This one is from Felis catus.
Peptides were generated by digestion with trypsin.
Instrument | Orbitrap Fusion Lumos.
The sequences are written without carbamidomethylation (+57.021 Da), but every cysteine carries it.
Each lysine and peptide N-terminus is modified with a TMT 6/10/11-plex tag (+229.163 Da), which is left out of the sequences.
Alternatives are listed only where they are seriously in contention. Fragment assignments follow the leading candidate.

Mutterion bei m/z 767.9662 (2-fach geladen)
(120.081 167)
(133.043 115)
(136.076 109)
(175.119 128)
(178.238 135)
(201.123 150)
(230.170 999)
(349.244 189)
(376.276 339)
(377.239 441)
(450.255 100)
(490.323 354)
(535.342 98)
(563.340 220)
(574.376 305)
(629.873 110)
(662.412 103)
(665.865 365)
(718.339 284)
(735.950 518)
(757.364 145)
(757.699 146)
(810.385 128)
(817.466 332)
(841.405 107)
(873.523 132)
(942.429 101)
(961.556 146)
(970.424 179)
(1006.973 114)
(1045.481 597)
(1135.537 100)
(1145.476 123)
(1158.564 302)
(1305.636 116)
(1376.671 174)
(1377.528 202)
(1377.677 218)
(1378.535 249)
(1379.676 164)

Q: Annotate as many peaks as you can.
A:
m/z 136.076: immonium Y
m/z 230.170: whole tag
m/z 376.276: y1
m/z 450.255: b2
m/z 535.342: a3
m/z 563.340: b3
m/z 574.376: y3
m/z 662.412: b4
m/z 873.523: y6
m/z 961.556: b7

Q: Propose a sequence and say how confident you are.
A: {"YGIVGLEPTK": "almost certain, 99%"}